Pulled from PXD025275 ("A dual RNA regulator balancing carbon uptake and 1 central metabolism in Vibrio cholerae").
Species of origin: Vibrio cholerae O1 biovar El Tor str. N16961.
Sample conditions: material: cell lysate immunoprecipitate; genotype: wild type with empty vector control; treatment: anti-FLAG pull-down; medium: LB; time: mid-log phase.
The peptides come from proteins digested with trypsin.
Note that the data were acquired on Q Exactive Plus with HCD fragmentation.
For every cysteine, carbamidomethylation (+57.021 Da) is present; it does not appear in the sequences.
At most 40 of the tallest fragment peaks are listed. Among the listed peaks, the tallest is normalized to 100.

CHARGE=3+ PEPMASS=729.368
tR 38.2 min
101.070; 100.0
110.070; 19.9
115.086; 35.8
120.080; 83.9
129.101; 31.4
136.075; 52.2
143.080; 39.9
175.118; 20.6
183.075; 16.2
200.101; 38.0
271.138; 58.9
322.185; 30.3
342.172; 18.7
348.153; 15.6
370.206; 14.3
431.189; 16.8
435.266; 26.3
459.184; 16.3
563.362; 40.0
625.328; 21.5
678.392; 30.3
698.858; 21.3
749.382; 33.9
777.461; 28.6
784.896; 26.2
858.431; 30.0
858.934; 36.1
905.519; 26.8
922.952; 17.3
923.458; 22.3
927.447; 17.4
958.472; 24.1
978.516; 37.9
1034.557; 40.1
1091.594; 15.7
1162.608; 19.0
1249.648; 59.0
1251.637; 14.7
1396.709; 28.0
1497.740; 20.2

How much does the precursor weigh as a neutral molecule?
2185.082 Da [(m/z − 1.00728) × 3].

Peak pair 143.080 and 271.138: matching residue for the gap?
The separation is 128.058, consistent with glutamine (Q) at residue mass 128.059.

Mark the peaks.
175.118,y1
322.185,y2
435.266,y3
563.362,y4
678.392,y5
777.461,y6
905.519,y7
1034.557,y8
1162.608,y9
1249.648,y10
625.328,y10^2
1396.709,y11
698.858,y11^2
1497.740,y12
749.382,y12^2
784.896,y13^2
858.431,y14^2
922.952,y15^2
958.472,y16^2
143.080,b2
271.138,b3
342.172,b4
115.086,a2
200.101,internal AQ
348.153,internal AEF
101.070,imm. Q
120.080,imm. F
858.934,y14^2 iso1
923.458,y15^2 iso1

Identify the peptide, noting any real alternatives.
1. AAQAEFATFSQEQVDKIFR (very high)

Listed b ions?
b2, b3 and b4.

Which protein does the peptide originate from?
Aldehyde-alcohol dehydrogenase (VC_2033, Q9KQG5), residues 18 to 36.

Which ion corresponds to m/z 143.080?
At m/z 143.080 the ion is b2, which denotes the first 2 residues (AA), charge 1+.

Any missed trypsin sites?
The count is 1, after K16.